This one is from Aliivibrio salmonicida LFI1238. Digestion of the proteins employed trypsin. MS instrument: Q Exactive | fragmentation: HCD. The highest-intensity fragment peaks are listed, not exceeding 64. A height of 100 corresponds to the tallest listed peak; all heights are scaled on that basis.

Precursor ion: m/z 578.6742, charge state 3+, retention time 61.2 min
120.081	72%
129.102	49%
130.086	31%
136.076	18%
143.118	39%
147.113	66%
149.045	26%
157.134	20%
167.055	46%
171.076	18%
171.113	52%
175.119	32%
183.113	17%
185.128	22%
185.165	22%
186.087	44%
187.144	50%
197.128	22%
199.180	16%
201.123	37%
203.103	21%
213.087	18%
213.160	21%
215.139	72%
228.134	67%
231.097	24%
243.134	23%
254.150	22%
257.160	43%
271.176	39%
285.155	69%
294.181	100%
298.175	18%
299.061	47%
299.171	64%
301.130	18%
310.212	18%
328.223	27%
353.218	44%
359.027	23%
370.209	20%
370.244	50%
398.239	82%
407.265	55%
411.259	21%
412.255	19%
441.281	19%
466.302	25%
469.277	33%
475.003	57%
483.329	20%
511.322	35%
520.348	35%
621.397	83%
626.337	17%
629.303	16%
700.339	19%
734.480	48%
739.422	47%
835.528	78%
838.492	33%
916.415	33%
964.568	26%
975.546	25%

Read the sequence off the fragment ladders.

Precursor neutral mass is 1733.001 Da (m/z 578.6742, charge state 3+).

Start at 19.018 (water plus a proton) and follow the y series from the C-terminus:
y1 147.113: +128.095 = K
y2 294.181: +147.068 = F
y3 407.265: +113.084 = L/I
y4 520.348: +113.083 = L/I
y5 621.397: +101.049 = T
y6 734.480: +113.083 = L/I
y7 835.528: +101.048 = T
y8 964.568: +129.040 = E
Intact peptide (MH+) less the final y ion: 769.44 = an open gap

Beginning at a proton (1.007), read the b ions from the N-terminus:
b2 171.113: +170.106 = a gap that may be A + V, or G + L/I (this step gives no order)
b3 228.134: +57.021 = G
b4 299.171: +71.037 = A
b5 398.239: +99.068 = V
b6 511.322: +113.083 = L/I

From b 511.322, y 964.568 and the neutral mass: 259.13 = a gap that may be K + M (this step gives no order)

These singly charged ions give only part of the sequence: [170.106 Da]GAVL[259.13 Da]ETLTLLFK. L = Leu or Ile.

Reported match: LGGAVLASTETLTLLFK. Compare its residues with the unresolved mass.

LG accounts for the 170.106 gap (calc. 170.106).
AST accounts for the 259.13 gap (calc. 259.117).
The whole peptide comes to 1732.997 Da, against 1733.001 measured.

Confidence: firm, 99%
Fragment ions: immonium F (120.081), y_1-H2O (129.102), y_1-NH3 (130.086), a_2 (143.118), y_1 (147.113), b_2 (171.113), internal-GGA (186.087), b_3 (228.134), a_4 (271.176), internal-GGAV (285.155), y_2 (294.181), b_4 (299.171), internal-LTL-H2O (310.212), internal-LTL (328.223), a_5 (370.244), b_5 (398.239), y_3 (407.265), a_6 (483.329), b_6 (511.322), y_4 (520.348), y_5 (621.397), y_6 (734.480), y_7 (835.528), y_8 (964.568)